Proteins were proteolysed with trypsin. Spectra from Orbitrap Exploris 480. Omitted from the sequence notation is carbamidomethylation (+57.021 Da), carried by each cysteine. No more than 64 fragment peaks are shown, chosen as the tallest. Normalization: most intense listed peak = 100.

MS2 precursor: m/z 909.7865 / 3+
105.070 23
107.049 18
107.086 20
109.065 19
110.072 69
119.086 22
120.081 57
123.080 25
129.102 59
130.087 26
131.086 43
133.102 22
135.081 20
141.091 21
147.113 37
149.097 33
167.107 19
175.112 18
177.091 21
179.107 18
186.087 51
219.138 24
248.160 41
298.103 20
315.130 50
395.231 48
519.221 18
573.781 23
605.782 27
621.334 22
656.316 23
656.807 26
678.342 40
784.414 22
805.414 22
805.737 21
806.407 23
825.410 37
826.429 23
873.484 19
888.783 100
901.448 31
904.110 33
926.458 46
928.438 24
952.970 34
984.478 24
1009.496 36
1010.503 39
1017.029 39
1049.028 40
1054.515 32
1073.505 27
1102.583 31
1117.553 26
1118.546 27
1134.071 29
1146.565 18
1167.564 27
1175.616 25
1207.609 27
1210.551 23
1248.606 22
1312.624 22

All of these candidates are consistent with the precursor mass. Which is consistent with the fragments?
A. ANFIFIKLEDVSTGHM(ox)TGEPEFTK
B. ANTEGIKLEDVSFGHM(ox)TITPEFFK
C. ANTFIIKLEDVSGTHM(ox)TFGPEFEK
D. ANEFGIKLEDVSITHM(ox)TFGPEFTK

The answer is D, ANEFGIKLEDVSITHM(ox)TFGPEFTK. b and y ion matches: 5 for A, 2 for B, 2 for C and 18 for D.

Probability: 99%
Explained peaks: Imm-H = 110.072 | Imm-F = 120.081 | y1-H2O = 129.102 | y1-NH3 = 130.087 | y1 = 147.113 | b2 = 186.087 | y2 = 248.160 | b3-NH3 = 298.103 | b3 = 315.130 | y3 = 395.231 | b5 = 519.221 | y10-CH4SO++ = 573.781 | y10++ = 605.782 | y5 = 621.334 | y11++ = 656.316 | y6 = 678.342 | y7 = 825.410 | b8 = 873.484 | b16++ = 901.448 | precursor-NH3+++ = 904.110 | y8 = 926.458 | y17++ = 984.478 | y9-CH4SO = 1009.496 | y9-CH4SO iso1 = 1010.503 | y9 = 1073.505 | b10 = 1117.553 | y10-CH4SO = 1146.565 | y10 = 1210.551